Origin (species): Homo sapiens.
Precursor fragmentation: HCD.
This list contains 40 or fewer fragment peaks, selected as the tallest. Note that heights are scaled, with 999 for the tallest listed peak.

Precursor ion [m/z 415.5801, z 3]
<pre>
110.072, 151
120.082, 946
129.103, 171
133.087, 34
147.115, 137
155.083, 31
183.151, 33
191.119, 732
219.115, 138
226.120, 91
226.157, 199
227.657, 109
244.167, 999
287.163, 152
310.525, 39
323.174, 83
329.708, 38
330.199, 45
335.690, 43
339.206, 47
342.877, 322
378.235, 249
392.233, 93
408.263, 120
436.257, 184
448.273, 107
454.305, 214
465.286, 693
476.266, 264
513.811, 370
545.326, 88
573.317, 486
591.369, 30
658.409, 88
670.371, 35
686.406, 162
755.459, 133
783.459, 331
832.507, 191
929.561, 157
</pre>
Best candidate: AFPPGALHPLPK - 99%
Mods: none; Mass error: +8.6 ppm; Share of listed intensity explained: 79%; Bonds covered: 7 of 11; Organism: Homo sapiens; Precursor neutral mass: 1243.718 Da
Annotated peaks: 110.072 immonium H | 120.082 immonium F | 129.103 y1-H2O | 147.115 y1 | 155.083 int(PG) | 191.119 a2 | 219.115 b2 | 226.120 int(PGA) | 226.157 y2-H2O | 227.657 y4++ | 244.167 y2 | 310.525 y9+++ | 323.174 int(PPGA) | 339.206 int(PGAL) | 342.877 y10+++ | 436.257 int(PPGAL) | 454.305 y4 | 465.286 y9++ | 476.266 int(PGALH) | 513.811 y10++ | 573.317 int(PPGALH) | 591.369 y5 | 832.507 y8 | 929.561 y9